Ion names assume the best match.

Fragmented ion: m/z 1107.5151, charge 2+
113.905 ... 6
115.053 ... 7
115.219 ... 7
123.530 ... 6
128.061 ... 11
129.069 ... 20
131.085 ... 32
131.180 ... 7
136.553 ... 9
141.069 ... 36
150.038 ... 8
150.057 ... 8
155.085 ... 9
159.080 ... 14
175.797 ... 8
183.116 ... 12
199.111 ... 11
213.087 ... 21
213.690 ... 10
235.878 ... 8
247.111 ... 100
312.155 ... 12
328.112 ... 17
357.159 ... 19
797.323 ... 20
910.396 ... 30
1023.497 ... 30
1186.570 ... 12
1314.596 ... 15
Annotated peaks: 150.057 y1; 247.111 y2; 797.323 b7; 910.396 b8; 1023.497 b9; 1186.570 b10; 1314.596 b12; 357.159 y3-H2O; 213.087 internal-DP; 312.155 internal-PDV; 328.112 internal-DPD
Call: AQEEMAHLLYGADPDVVQPM (90%)
Error: +1.1 ppm | Bonds covered: 7 of 19 | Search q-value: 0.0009

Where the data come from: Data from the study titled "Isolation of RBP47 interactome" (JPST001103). Source species: Arabidopsis thaliana. The sample: material: leaf; extract: anti-GFP immunoprecipitate, on-bead tryptic digest. Proteins were proteolysed with trypsin. The peptides were measured on LTQ Orbitrap.